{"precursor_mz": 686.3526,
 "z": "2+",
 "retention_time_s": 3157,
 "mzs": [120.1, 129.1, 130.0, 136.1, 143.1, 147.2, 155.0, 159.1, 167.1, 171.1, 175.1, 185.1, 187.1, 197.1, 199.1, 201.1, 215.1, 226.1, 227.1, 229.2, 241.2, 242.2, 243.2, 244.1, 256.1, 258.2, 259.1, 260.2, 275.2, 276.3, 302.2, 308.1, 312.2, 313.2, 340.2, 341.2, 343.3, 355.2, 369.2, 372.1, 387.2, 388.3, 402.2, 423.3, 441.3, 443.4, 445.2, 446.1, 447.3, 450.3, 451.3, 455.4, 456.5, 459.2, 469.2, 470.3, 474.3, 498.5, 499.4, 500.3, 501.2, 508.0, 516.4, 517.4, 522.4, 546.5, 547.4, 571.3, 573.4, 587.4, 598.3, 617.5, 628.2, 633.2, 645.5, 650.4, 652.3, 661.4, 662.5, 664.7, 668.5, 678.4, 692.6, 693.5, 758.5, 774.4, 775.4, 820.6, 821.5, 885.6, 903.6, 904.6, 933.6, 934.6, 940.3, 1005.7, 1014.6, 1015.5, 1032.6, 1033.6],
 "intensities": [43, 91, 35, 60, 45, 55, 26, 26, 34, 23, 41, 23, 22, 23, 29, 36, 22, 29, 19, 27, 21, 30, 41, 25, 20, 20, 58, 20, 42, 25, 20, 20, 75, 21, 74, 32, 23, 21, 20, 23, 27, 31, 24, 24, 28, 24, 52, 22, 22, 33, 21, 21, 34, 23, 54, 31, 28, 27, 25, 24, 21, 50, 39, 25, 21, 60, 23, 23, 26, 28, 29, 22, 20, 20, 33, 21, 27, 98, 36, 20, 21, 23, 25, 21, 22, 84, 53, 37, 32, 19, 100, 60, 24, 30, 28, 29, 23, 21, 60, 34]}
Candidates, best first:
#1 (pyro)-QDIEELDSALKK 99%
Residues the ladder does not order: Q1-D2
Matched peaks: y1-H2O 129.1 | y1 147.2 | a2 199.1 | b2 227.1 | y2-NH3 258.2 | y2 275.2 | a3 312.2 | b3 340.2 | y3 388.3 | y4-H2O or a4 441.3 | y4 459.2 | b4 469.2 | y5 546.5 | y5 isotope 547.4 | y10 2+ 573.4 | b5 598.3 | y6 661.4 | y6 isotope 662.5 | y7 774.4 | y7 isotope 775.4 | y8 903.6 | y8 isotope 904.6 | y9-H2O 1014.6 | y9 1032.6 | y9 isotope 1033.6

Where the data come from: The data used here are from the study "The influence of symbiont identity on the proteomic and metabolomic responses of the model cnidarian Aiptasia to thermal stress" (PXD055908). Material from Exaiptasia diaphana was analysed. Sample details: material: host tissue fraction (symbionts removed). Peptides were generated by digestion with trypsin. Fragmentation by HCD; spectra measured on Orbitrap Fusion Lumos. Fragments were measured at unit resolution, so match them within 0.5 m/z.